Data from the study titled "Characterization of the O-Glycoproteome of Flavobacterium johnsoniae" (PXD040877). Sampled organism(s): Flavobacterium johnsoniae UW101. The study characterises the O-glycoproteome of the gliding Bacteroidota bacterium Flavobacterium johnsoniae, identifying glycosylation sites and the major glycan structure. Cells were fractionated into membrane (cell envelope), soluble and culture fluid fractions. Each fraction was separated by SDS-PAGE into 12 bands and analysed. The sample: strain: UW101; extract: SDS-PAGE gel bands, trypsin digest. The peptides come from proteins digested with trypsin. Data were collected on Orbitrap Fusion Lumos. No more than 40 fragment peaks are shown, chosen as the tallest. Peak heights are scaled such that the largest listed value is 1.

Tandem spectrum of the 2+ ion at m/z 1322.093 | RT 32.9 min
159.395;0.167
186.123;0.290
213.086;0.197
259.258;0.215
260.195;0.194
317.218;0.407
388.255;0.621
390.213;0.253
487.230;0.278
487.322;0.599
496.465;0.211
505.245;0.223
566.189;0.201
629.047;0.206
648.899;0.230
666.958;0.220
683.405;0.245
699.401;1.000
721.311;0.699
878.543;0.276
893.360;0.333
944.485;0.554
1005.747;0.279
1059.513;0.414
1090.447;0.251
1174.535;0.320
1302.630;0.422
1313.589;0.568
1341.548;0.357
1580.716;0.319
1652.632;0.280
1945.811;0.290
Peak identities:
260.195 → y2 +LK
317.218 → y3 +G
388.255 → y4 +A
487.322 → y5 +V
699.401 → y7 +PD
944.485 → y9 +AC(pam)
1059.513 → y10 +D
1174.535 → y11 +D
1302.630 → y12 +K
1580.716 → y14 +YD
390.213 → b4
505.245 → b5 +D
721.311 → b7 +TD
893.360 → b9 +GD
1341.548 → b13
487.230 → b5-H2O
1313.589 → prec-NH3^2
186.123 → int GK
213.086 → int PD
Suggested sequence: FGGKDTDGDGIYDKDDAC(pam)PDVAGLK 0.75
Neutral mass: 2642.171 Da